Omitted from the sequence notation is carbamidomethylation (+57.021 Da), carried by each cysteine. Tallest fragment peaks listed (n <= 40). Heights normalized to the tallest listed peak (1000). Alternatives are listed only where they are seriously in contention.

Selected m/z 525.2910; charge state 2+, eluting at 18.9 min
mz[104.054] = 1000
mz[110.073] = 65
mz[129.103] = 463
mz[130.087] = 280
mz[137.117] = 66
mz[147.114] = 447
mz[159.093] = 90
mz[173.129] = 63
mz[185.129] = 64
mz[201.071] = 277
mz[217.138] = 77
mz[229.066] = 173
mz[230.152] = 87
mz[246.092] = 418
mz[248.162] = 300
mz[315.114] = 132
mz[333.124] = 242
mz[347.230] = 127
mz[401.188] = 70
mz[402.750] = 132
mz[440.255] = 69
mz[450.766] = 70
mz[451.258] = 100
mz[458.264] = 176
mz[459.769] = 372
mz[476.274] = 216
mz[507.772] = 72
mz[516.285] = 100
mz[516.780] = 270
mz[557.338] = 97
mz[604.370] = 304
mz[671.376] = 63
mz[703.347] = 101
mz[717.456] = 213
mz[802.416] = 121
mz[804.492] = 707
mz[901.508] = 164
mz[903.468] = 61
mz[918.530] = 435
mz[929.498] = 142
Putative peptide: MNSLKEVTK
Est. probability: 99%
Modified residues: none | Bonds covered: 8 of 8 | Species: Homo sapiens | Measured neutral mass: 1048.567 Da
Assigned peaks: 104.05 imm(M), 129.10 y1-H2O, 130.09 y1-NH3, 147.11 y1, 229.07 b2-NH3, 230.15 y2-H2O, 246.09 b2, 248.16 y2, 315.11 b3-H2O, 333.12 b3, 347.23 y3, 402.75 y7++, 450.77 y8-H2O++, 451.26 y8-NH3++, 458.26 y4-H2O, 459.77 y8++, 476.27 y4, 516.29 precursor-H2O++, 516.78 precursor-NH3++, 604.37 y5, 703.35 b6, 717.46 y6, 802.42 b7, 804.49 y7, 901.51 y8-NH3, 903.47 b8, 918.53 y8

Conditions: The origin of the sample is Homo sapiens. Recorded for this sample: extract: whole proteome; method: triplex SILAC (light/medium/heavy), basic reversed-phase fractionation, Q Exactive; silac mix: light DMSO, medium lenalidomide 1 uM, heavy lenalidomide 10 uM; fraction: 18. The digesting enzyme was trypsin. Acquired with HCD fragmentation.